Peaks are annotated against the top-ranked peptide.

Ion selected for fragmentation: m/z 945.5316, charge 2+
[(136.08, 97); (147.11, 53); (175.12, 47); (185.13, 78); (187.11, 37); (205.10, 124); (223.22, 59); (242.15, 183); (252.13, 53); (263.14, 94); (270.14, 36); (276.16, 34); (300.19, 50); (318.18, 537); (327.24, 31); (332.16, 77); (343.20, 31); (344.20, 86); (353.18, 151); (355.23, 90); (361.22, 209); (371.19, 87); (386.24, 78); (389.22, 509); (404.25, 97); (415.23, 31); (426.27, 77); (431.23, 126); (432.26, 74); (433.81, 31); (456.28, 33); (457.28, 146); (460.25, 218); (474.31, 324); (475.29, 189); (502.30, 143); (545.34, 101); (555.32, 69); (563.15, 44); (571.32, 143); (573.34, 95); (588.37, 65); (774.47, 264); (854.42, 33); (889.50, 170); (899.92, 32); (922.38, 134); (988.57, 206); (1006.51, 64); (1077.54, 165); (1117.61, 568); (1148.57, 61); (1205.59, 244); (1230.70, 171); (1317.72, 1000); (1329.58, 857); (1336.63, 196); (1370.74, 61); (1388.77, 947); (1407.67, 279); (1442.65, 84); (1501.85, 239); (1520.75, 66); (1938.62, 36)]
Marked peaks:
147.11  y1 +K
276.16  y2 +E
404.25  y3 +K
475.29  y4 +A
588.37  y5 +L
774.47  y7 +SV
889.50  y8 +D
988.57  y9 +V
1117.61  y10 +E
1230.70  y11 +I
1317.72  y12 +S
1388.77  y13 +A
1501.85  y14 +L
205.10  b2 +FG
318.18  b3 +L
389.22  b4 +A
502.30  b5 +L
573.34  b6 +A
386.24  y3-H2O
457.28  y4-H2O
1370.74  y13-H2O
361.22  a4
474.31  a5
545.34  a6
185.13  internal LA
187.11  internal SV
242.15  internal GLA
300.19  internal SVL
343.20  internal ALAS
355.23  internal GLAL
Assignment: FGLALASIEVDSVLAKEK
Confidence in the match: confident
Other candidates: nothing close
Modifications: none
Molecular formula: C86H144N20O27
Share of listed intensity explained: 63%
Species: Nitrososphaera viennensis
Neutral mass: 1889.049 Da
Residues the ladder does not order: F1-G2, S12-V13

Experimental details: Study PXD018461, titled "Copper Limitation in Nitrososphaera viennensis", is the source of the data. The sample is from Nitrososphaera viennensis EN76. Sample details: strain: EN76; material: cells; treatment: copper limitation (TETA chelator); time: 13 days; extract: TRIzol protein extract. The proteins underwent trypsin digestion. Measurements were performed with Q Exactive Plus as the instrument. Peaks come from MaxQuant's processed lists, in which most multiply charged fragments are given as 1+.